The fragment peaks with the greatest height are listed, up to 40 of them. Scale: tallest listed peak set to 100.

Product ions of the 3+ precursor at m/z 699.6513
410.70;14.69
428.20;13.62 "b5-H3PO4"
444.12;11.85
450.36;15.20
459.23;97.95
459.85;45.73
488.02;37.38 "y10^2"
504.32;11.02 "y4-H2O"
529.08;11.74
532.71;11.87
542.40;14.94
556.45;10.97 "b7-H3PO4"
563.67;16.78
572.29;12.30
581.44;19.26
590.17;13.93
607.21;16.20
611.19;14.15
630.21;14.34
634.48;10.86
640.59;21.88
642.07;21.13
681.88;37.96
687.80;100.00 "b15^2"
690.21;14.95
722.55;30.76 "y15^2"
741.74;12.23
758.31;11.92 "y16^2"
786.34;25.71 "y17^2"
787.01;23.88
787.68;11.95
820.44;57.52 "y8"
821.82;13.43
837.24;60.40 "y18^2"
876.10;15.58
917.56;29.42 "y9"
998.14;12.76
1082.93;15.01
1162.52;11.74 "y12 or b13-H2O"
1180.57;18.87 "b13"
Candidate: S(ph)GSLTGAGHSSTGPPGSGLFSR
Confidence: low
Other candidates: SGS(ph)LTGAGHSSTGPPGSGLFSR, low

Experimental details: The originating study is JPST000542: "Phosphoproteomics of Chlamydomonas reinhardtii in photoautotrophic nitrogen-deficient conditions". Experimental condition: organism: Chlamydomonas reinhardtii; material: cells; genotype: wild type; medium: photoautotrophic, nitrogen-deficient, air with 5% CO2. The protease here was trypsin. Instrument = LTQ Orbitrap. MS2 resolution: low (0.5 m/z tolerance).